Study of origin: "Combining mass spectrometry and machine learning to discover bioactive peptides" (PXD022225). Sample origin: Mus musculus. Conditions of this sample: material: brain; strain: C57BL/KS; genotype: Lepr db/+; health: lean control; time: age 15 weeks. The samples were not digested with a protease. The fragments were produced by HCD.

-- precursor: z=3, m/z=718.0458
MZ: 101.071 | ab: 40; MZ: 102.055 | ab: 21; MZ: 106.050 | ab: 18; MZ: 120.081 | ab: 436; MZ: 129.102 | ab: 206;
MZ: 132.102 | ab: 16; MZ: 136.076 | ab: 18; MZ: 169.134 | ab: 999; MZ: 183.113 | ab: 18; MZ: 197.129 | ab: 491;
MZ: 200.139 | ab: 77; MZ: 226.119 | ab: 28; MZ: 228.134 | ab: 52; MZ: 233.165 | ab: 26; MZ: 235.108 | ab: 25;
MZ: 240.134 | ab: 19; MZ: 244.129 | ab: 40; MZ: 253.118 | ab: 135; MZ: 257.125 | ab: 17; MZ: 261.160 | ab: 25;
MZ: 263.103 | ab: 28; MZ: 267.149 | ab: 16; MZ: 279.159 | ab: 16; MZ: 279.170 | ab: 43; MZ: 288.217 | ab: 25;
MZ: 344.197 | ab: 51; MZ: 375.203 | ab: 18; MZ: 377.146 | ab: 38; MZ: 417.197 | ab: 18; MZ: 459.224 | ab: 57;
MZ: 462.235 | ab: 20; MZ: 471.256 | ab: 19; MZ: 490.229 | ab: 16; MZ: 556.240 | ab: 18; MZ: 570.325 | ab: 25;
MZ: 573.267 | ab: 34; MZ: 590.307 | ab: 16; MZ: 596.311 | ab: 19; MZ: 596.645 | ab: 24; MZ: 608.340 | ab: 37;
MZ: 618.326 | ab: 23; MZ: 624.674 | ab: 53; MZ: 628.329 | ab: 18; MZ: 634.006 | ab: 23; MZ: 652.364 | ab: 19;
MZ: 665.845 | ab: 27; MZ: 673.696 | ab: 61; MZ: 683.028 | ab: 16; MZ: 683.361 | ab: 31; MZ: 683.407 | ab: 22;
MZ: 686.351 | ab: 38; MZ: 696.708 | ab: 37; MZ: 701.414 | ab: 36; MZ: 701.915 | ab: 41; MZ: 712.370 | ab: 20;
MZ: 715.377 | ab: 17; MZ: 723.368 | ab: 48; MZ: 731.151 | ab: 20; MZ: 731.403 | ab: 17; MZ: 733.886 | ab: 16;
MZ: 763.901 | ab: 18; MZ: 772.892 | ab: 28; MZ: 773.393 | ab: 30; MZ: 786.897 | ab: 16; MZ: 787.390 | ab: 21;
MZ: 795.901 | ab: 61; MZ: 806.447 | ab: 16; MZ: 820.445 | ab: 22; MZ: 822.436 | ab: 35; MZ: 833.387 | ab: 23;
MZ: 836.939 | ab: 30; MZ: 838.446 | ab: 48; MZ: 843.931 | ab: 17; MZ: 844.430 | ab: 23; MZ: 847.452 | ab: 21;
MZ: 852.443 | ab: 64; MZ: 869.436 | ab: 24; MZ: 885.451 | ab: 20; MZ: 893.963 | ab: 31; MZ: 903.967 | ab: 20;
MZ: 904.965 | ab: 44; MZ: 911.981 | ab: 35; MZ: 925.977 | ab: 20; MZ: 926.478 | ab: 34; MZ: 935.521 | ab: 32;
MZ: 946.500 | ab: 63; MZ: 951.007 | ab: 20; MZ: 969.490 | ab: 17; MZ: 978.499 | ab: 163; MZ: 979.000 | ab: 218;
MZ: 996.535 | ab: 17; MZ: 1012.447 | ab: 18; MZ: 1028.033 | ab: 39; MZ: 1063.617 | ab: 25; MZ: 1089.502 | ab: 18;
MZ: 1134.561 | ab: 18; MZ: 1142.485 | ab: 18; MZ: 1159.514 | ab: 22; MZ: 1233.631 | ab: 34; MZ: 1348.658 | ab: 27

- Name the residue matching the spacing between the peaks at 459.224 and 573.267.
  Difference 114.043, in line with asparagine (N) (residue mass 114.043).

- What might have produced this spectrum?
  1. PVFDNLM[Oxidation]QQKLVDKNIFS, 99%

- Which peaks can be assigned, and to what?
  Imm-Q: 101.071
y1: 106.050
Imm-F: 120.081
a2: 169.134
b2: 197.129
internal NL-CO: 200.139
internal NL: 228.134
internal IF-CO: 233.165
y2-H2O: 235.108
internal DK: 244.129
y2: 253.118
internal QQ: 257.125
internal IF: 261.160
internal FD: 263.103
b3: 344.197
internal NIF: 375.203
internal FDN: 377.146
b4: 459.224
y4-H2O: 462.235
internal DKNI: 471.256
internal FDNL: 490.229
b5-NH3: 556.240
b5: 573.267
y5: 608.340
b11++: 665.845
b6: 686.351
parent-CH4SO+++: 696.708
parent-NH3+++: 712.370
b12++: 715.377
y6: 723.368
y12++: 733.886
b13++: 772.892
b13++ M+1: 773.393
y7: 822.436
b7: 833.387
b14++: 836.939
y14-H2O++: 838.446
y14++: 847.452
b15-NH3++: 885.451
b15++: 893.963
y15++: 904.965
y8: 935.521
y16-CH4SO++: 946.500
y16-H2O++: 969.490
y16++: 978.499
y16++ M+1: 979.000
y17++: 1028.033
y9: 1063.617
b9: 1089.502